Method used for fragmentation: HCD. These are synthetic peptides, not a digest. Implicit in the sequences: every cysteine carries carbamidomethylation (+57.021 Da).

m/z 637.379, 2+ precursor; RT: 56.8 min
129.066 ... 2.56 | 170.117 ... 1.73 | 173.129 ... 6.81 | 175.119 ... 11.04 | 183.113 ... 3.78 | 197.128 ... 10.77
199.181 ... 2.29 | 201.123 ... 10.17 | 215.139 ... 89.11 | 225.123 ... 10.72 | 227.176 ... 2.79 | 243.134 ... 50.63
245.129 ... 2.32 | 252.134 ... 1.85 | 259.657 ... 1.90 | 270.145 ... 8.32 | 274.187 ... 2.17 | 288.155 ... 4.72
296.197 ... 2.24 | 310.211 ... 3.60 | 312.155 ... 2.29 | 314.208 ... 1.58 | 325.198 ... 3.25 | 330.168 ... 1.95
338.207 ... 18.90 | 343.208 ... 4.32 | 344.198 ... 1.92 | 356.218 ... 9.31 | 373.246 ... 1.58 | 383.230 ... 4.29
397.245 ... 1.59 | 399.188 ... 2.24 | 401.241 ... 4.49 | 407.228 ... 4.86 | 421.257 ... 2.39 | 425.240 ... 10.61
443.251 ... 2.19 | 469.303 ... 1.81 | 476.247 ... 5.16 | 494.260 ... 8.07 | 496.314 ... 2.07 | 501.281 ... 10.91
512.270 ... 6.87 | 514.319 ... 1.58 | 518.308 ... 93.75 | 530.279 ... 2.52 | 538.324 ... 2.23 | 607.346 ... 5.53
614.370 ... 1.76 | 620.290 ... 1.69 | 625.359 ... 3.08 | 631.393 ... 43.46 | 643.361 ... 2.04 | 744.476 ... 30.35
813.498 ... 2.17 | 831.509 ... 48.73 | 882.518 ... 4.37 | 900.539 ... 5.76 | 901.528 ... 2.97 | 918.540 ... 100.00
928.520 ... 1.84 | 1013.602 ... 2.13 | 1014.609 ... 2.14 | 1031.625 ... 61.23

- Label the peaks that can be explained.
  173.129 (internal LS-CO), 175.119 (y1), 183.113 (internal LS-H2O), 199.181 (internal IL-CO), 201.123 (internal LS), 215.139 (a2), 225.123 (b2-H2O), 227.176 (internal IL), 243.134 (b2), 245.129 (internal PF), 270.145 (internal LSS-H2O), 274.187 (y2), 288.155 (internal LSS), 296.197 (internal ILS-H2O), 314.208 (internal ILS), 338.207 (b3-H2O), 344.198 (internal PFV), 356.218 (b3), 401.241 (internal ILSS), 421.257 (y3), 425.240 (b4-H2O), 443.251 (b4), 501.281 (y4-NH3), 512.270 (b5-H2O), 518.308 (y4), 530.279 (b5), 614.370 (y5-NH3), 625.359 (b6-H2O), 631.393 (y5), 643.361 (b6), 744.476 (y6), 813.498 (y7-H2O), 831.509 (y7), 918.540 (y8), 1031.625 (y9)

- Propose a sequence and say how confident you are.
  EILSSLLPFVR (99%)